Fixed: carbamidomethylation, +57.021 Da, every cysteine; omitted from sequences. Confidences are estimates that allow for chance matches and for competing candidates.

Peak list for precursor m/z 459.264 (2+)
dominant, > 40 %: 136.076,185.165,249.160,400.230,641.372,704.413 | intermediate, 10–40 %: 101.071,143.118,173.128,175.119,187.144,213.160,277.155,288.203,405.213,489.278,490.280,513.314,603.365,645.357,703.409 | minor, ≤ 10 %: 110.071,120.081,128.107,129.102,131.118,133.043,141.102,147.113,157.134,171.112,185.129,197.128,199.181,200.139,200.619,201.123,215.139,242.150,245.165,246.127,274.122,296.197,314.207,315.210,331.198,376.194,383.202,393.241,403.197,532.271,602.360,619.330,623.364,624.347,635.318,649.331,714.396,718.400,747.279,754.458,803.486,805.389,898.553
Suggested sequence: YLQIPAGR
Match confidence: 99%
Modified residues: none
Elemental formula: C42H68N12O11
Calculated mass: 916.5131 Da
Intensity explained: 39%
Order taken from the database: P5-G7
Labelled peaks: Imm-Q = 101.071, Imm-Y = 136.076, y1 = 175.119, y4^2 = 200.619, a2 = 249.160, b2 = 277.155, y4-NH3 = 383.202, y4 = 400.230, b3 = 405.213, y5 = 513.314, y6-NH3 = 624.347, y6 = 641.372, y7 = 754.458

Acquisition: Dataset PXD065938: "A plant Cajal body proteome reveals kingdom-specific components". The biological source of the sample is Nicotiana benthamiana. Recorded for this sample: material: leaf nuclear fractions and isolated Cajal bodies; extract: fluorescence-activated sorted nuclei and particles, crosslink reversed; method: label-free, Orbitrap Exploris 480, top20 HCD; pooled peak list. Digestion: trypsin. Multiply charged fragments may be listed at their singly charged m/z, since the data were charge-deconvoluted.